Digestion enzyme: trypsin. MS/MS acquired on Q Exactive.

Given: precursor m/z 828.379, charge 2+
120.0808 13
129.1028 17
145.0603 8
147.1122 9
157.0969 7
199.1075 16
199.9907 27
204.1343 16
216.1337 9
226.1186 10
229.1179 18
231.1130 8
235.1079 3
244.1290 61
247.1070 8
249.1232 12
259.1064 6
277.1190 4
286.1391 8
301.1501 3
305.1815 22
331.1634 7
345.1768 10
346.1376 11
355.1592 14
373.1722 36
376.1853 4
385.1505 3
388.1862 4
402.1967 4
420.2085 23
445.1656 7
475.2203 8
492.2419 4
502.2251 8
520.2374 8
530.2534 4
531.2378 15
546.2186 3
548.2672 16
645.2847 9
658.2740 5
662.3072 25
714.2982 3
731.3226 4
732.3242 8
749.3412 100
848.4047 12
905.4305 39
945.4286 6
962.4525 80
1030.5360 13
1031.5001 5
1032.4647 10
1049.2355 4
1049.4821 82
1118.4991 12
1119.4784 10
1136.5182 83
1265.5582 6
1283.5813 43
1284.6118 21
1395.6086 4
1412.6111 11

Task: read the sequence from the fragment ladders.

The precursor m/z of 828.379 at charge 2+ translates to a neutral mass of 1654.743 Da.

y ions: C-terminus first, starting mass water plus a proton (19.018):
y1 147.1122: +128.0944 = K
y2 204.1343: +57.0221 = G
y3 305.1815: +101.0472 = T
y4 420.2085: +115.0270 = D
y5 548.2672: +128.0587 = Q
y6 662.3072: +114.0400 = N
y7 749.3412: +87.0340 = S
y8 848.4047: +99.0635 = V
y9 905.4305: +57.0258 = G
y10 962.4525: +57.0220 = G
y11 1049.4821: +87.0296 = S
y12 1136.5182: +87.0361 = S
y13 1283.5813: +147.0631 = F
y14 1412.6111: +129.0298 = E
Final y -> MH+: 243.14 = possibly D + K, or R + S (order not shown)

The b ions, taken from the N-terminus, build up from a proton (1.007):
b2 145.0603: +144.0530 = possibly G + S (order not shown)
b3 244.1290: +99.0687 = V
b4 373.1722: +129.0432 = E
b5 520.2374: +147.0652 = F

These steps get as far as [gap 144.0530]VEFSSGGVSNQDTGK, leaving the gaps open.

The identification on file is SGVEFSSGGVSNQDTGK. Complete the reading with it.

Gap 144.0530 -> SG (144.053)
Peptide mass: 1654.743 Da (calculated).

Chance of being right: 99%
Annotation:
147.11 → y(1)
204.13 → y(2)
305.18 → y(3)
420.21 → y(4)
548.27 → y(5)
662.31 → y(6)
749.34 → y(7)
848.40 → y(8)
905.43 → y(9)
962.45 → y(10)
1049.48 → y(11)
1136.52 → y(12)
1283.58 → y(13)
1412.61 → y(14)
145.06 → b(2)
244.13 → b(3)
373.17 → b(4)
520.24 → b(5)
129.10 → y(1)-H2O
402.20 → y(4)-H2O
530.25 → y(5)-H2O
531.24 → y(5)-NH3
645.28 → y(6)-NH3
731.32 → y(7)-H2O
732.32 → y(7)-NH3
945.43 → y(10)-NH3
1032.46 → y(11)-NH3
1118.50 → y(12)-H2O
1119.48 → y(12)-NH3
1265.56 → y(13)-H2O
1395.61 → y(14)-NH3
226.12 → b(3)-H2O
355.16 → b(4)-H2O
502.23 → b(5)-H2O
216.13 → a(3)
345.18 → a(4)
492.24 → a(5)
157.10 → GV internal
229.12 → VE internal
235.11 → FS internal
249.12 → EF-CO internal
259.11 → EF-H2O internal
277.12 → EF internal
286.14 → GVE internal
301.15 → VSN internal
376.19 → VEF internal
445.17 → SNQD internal
120.08 → Imm-F